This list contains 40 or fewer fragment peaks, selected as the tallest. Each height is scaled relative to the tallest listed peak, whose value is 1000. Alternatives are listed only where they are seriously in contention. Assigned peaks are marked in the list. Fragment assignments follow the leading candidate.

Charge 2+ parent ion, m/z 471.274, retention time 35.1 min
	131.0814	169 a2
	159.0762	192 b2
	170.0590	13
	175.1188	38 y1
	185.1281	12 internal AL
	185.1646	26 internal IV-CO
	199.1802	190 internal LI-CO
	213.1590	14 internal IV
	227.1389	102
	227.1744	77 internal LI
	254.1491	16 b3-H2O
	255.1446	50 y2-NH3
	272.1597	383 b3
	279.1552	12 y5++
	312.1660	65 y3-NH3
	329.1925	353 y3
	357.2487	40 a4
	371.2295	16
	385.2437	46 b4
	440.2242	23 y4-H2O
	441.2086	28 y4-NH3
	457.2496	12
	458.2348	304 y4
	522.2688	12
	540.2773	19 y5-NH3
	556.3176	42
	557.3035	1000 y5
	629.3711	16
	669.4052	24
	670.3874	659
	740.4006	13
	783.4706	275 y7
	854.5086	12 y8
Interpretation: SALIVQ(+0.98)GPR [0.99]
Matched intensity: 79%
From protein: Proton-activated chloride channel (PACC1, Q9H813)
Position in protein: 167-175
Organism: Homo sapiens
Order taken from the database: G7-P8

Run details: Sample from Homo sapiens. The enzyme used for digestion was trypsin. Fragmentation = HCD.